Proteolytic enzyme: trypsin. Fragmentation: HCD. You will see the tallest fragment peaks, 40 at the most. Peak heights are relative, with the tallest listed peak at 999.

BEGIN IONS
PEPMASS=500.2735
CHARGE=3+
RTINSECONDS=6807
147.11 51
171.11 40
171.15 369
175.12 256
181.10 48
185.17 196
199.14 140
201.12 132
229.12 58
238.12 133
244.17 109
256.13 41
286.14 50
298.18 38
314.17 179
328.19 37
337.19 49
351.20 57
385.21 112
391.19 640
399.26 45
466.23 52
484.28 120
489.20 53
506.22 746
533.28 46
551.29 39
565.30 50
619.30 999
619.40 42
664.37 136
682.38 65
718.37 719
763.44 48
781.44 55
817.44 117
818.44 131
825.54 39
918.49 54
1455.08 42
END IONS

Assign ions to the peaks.
175.12 (y1) | 391.19 (y3) | 506.22 (y4) | 619.30 (y5) | 718.37 (y6) | 817.44 (y7) | 918.49 (y8) | 199.14 (b2) | 314.17 (b3) | 484.28 (b5) | 682.38 (b7) | 781.44 (b8) | 489.20 (y4-NH3) | 664.37 (b7-H2O) | 763.44 (b8-H2O) | 171.15 (a2) | 171.11 (internal-LG) | 201.12 (internal-TV) | 229.12 (internal-DL) | 238.12 (internal-GPT-H2O) | 256.13 (internal-GPT) | 286.14 (internal-DLG) | 328.19 (internal-VDL) | 385.21 (internal-VDLG)

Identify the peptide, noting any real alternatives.
VVDLGPTVVLDSER [high]